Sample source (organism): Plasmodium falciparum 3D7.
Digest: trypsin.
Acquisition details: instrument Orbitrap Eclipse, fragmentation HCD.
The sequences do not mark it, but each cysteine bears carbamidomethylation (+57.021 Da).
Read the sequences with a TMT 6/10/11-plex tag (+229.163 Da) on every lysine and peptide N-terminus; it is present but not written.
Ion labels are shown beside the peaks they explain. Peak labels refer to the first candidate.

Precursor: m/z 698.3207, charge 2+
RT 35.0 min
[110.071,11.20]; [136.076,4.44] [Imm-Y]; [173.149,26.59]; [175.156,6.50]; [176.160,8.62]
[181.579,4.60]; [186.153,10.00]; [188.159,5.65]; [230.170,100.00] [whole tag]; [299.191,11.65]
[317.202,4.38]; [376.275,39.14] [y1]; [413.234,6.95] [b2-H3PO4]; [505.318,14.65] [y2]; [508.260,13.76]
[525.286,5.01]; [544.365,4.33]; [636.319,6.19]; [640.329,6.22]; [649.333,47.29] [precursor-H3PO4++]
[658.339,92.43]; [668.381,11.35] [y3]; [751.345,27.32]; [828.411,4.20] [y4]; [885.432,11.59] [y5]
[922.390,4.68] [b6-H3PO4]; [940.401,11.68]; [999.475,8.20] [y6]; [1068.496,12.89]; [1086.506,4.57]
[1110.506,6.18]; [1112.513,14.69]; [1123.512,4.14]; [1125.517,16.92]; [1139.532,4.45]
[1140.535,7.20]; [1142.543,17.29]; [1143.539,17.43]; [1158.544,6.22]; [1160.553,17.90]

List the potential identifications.
#1 S[+79.9663]NGCYEK	0.99

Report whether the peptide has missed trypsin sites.
No missed cleavages.

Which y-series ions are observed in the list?
y1, y2, y3, y4, y5 and y6.

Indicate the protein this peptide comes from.
DUF726-domain-containing protein (PF3D7_1205900, Q8I5Y6), residues 574 to 580.

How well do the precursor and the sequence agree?
With a calculated m/z of 698.3226, the error comes to -2.8 ppm.